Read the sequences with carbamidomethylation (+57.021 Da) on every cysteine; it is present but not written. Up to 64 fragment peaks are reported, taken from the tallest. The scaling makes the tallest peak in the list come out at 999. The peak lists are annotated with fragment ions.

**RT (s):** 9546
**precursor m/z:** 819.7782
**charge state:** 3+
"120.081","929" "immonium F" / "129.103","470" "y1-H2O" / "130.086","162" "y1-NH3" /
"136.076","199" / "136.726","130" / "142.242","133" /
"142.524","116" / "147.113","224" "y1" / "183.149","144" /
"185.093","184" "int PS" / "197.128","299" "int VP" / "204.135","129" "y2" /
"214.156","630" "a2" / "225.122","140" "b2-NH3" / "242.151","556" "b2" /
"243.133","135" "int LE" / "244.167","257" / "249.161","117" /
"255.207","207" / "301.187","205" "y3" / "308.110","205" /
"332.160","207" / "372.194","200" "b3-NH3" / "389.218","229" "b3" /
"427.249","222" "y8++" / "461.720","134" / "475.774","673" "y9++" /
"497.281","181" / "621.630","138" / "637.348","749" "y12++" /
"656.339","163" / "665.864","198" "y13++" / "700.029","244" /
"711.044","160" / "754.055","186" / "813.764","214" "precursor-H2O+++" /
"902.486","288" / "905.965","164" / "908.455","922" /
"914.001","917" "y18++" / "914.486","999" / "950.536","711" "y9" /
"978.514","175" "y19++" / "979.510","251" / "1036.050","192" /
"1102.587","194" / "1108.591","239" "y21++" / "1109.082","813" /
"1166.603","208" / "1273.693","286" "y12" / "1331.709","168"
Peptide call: QLFLEPSQALGPPEPPEARVPGK
Assignment confidence: 99%
Other contenders: none
PTMs: none; Formula: C112H177N29O33; Share of listed intensity explained: 55%; Stretches of unproven order: Q1-L2, P6-L10, P12-E14, P16-V20

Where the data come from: Sample from Homo sapiens. Experimental condition: method: Q Exactive, LC-MS/MS. Protein cleavage by trypsin. Fragment ions were generated by HCD.